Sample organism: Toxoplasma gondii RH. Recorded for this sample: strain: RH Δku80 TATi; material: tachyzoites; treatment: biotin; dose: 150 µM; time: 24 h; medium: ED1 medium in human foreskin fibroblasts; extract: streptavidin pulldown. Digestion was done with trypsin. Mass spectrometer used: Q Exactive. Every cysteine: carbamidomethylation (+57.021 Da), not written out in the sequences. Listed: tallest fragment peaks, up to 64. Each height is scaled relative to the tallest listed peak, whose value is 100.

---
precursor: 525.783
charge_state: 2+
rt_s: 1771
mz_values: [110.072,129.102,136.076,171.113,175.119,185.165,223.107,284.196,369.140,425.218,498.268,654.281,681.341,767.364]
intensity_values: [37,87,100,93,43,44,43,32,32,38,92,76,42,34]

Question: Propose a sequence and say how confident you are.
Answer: {"VALLNDSYR": "99%"}

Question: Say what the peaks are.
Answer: 136.076 is Y immonium; 171.113 is b2; 654.281 is y5; 175.119 is y1; 425.218 is y3; 767.364 is y6; 284.196 is b3